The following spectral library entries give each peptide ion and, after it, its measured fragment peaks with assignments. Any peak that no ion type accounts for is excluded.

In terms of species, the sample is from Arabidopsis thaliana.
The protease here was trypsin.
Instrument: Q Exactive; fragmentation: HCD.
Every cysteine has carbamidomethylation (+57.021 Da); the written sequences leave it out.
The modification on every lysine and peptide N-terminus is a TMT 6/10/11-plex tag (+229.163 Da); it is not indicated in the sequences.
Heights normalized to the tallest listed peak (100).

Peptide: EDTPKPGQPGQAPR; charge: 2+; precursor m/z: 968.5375
175.118 ... 7 y1+
230.170 ... 46 cleaved tag
255.144 ... 10 y2-NH3+
272.171 ... 18 y2+
331.217 ... 7 a1+
343.207 ... 10 y3+
359.211 ... 17 b1+
474.239 ... 100 b2+
547.292 ... 10 a3+
556.366 ... 6 int(TPK)
575.288 ... 30 b3+
608.314 ... 8 y6-NH3+
625.343 ... 47 y6+
656.371 ... 11 b8++
681.396 ... 45 y11++
731.920 ... 96 y12++
733.414 ... 5 b10++
789.430 ... 18 y13++
797.437 ... 19 b11++
832.953 ... 13 b12++
833.459 ... 18 b12++ M+1
907.472 ... 91 y9+
959.535 ... 37 prec-H2O++
960.027 ... 98 prec-NH3++
1029.600 ... 41 b5+
1283.731 ... 6 a8+
1311.729 ... 21 b8+
1361.786 ... 40 y11+
1445.812 ... 6 y12-NH3+
1462.841 ... 37 y12+
1577.876 ... 7 y13+
Match probability: 99%